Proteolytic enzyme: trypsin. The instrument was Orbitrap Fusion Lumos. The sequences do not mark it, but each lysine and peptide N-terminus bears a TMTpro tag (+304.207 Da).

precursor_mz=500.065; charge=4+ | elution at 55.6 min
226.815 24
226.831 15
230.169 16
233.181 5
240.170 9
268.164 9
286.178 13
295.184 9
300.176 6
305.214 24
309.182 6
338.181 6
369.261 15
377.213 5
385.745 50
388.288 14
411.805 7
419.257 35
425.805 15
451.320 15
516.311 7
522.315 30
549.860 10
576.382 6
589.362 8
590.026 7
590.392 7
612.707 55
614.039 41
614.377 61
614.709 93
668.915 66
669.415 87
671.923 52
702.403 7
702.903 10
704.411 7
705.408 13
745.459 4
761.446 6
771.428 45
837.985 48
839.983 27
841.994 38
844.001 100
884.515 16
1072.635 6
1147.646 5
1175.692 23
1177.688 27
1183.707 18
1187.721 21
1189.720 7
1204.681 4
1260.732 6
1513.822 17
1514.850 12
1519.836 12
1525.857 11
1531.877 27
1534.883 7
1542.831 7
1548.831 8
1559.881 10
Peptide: KIFTEYRK (high)
Molecular formula: C75[13C]21H156N16[15N]6O22
Matched intensity: 16%
Measured neutral mass: 1996.231 Da
Residues the ladder does not order: F3-T4, Y6-R7
Assigned peaks: tag ion at 305.214; b1^2+ at 369.261; y3^2+ at 385.745; b2^2+ at 425.805; y1 at 451.320; b7^3+ at 516.311; b4^2+ at 549.860; y2-NH3 at 590.392; b5^2+ at 614.377; y6 at 1147.646; y7 at 1260.732